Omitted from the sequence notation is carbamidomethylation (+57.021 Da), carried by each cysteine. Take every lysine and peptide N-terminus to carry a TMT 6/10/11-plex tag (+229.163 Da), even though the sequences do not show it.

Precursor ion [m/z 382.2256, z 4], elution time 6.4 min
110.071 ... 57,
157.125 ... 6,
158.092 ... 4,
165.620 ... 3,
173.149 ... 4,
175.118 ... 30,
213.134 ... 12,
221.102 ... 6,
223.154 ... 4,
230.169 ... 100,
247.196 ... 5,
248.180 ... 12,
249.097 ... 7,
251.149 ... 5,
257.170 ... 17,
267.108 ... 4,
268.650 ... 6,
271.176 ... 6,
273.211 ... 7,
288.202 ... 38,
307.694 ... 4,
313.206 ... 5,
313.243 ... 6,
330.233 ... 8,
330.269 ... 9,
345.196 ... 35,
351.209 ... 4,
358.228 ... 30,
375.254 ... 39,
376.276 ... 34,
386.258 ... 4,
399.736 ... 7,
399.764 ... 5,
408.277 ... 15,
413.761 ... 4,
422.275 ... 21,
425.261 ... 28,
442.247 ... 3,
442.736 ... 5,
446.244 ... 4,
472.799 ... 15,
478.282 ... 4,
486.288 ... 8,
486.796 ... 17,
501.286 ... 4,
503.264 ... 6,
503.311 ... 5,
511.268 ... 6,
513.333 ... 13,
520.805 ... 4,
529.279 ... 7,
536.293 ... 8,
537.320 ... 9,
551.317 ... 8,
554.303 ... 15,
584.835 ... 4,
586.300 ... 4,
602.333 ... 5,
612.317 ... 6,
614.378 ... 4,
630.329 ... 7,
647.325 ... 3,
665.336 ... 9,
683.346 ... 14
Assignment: QQKEEHLR
Chance of being right: 99%
Theoretical neutral mass: 1524.8778 Da; Precursor error: -3.0 ppm; Intensity explained: 58%; Backbone bonds with an ion: 7 of 7; Protein match: Pre-mRNA-processing protein 45 (CTHT_0061180, G0SF87); Position in protein: 328-335; Protein's organism: Chaetomium thermophilum; Measured neutral mass: 1524.873 Da
Annotated peaks: 110.071 is immonium H; 158.092 is y(1)-NH3; 175.118 is y(1); 213.134 is y(3) 2+; 223.154 is int HL-CO; 230.169 is whole tag; 249.097 is int EH-H2O; 251.149 is int HL; 267.108 is int EH; 268.650 is y(4)-H2O 2+; 271.176 is y(2)-NH3; 288.202 is y(2); 330.233 is a(1); 358.228 is b(1); 413.761 is b(3)-NH3 2+; 422.275 is b(3) 2+; 425.261 is y(3); 478.282 is b(4)-NH3 2+; 486.288 is b(2); 486.796 is b(4) 2+; 520.805 is y(6) 2+; 536.293 is y(4)-H2O; 551.317 is b(5) 2+; 554.303 is y(4); 584.835 is y(7) 2+; 665.336 is y(5)-H2O; 683.346 is y(5)

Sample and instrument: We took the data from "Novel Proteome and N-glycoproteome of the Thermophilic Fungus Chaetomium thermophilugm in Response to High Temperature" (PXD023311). Sample source (organism): Thermochaetoides thermophila. Sample conditions: strain: CGMCC 3.17990; material: mycelium; medium: CCM medium; time: 3 days growth; temperature: 30, 50 and 55 °C mixed in one TMT set; fraction: 14. Peptides were produced with trypsin as the protease. Fragmentation was carried out by HCD, with Q Exactive Plus as the instrument.